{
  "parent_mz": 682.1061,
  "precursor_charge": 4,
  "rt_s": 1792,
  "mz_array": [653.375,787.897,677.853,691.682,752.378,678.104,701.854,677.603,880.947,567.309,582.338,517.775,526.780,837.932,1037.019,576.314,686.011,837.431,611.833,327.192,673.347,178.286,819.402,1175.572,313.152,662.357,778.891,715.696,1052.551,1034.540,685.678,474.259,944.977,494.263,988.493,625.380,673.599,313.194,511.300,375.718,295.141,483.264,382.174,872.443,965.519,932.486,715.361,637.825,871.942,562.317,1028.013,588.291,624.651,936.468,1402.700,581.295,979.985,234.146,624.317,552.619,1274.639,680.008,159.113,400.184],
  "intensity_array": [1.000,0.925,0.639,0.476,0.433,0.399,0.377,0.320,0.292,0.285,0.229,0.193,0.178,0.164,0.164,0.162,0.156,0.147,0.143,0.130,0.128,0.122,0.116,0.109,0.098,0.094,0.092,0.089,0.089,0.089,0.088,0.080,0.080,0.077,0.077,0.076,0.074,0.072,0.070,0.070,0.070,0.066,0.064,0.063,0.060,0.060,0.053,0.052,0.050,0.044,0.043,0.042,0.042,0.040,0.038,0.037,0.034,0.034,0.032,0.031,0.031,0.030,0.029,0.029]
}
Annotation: y2 +SK (234.146), y4 +PY (494.263), y5 +S (581.295), y7 +HT (819.402), y8 +I (932.486), y10 +NE (1175.572), y10++ (588.291), y11 +V (1274.639), y11++ (637.825), y12++ +A (673.347), y13 +G (1402.700), y13++ (701.854), y14++ +T (752.378), y15++ +A (787.897), y16++ +V (837.431), y17++ +S (880.947), y18++ +Q (944.977), y19++ +S (988.493), y20++ +P (1037.019), y20+++ (691.682), y21+++ +A (715.361), b5 (511.300), b6 +A (582.338), b7 +A (653.375), b7++ (327.192), b8++ +P (375.718), b10 +SQ (965.519), b10++ (483.264), b11 +S (1052.551), b11++ (526.780), b12++ +V (576.314), b13++ +A (611.833), b14++ +T (662.357), y15-H2O++ (778.891), y17-H2O++ (871.942), y18-NH3++ (936.468), y19-NH3++ (979.985), y20-H2O++ (1028.013), b10-H2O++ (474.259), b11-H2O (1034.540), b11-H2O++ (517.775), b12-H2O++ (567.309), a7 (625.380), prec-H2O++++ (677.603), prec-NH3++++ (677.853), int(PSQ-H2O) (295.141), int(PSQ) (313.152), int(PSQS) (400.184), prec-NH3++++ isotope (678.104), y21+++ isotope (715.696), y16++ isotope (837.932), y17-H2O++ isotope (872.443)
Best match: SRAPVAAPSQSVATGAVNEIHTSPYSK (confident, 99%)
Elemental formula: C117H189N35O40
Theoretical neutral mass: 2724.3831 Da
Share of listed intensity explained: 92%
Bonds covered: 18 of 26
Source protein: Sulfite reductase [NADPH] flavoprotein alpha-component (cysJ, P38038)
Neutral mass: 2724.395 Da

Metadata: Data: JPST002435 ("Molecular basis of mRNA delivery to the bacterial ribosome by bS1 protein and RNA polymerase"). This one is from Escherichia coli. The study examines how the 30S ribosomal subunit is recruited to mRNAs by ribosomal protein bS1 and RNA polymerase, combining cryo-EM, single-molecule fluorescence and whole-cell cross-linking mass spectrometry. These runs are peptide size-exclusion fractions of one cross-linked E. coli sample enriched by RNA polymerase (RpoB) pull-down, each injected once or twice. Recorded for this sample: fraction: peptide SEC fraction 7. The protease here was trypsin. Instrument = Orbitrap Fusion Lumos; fragmentation = HCD.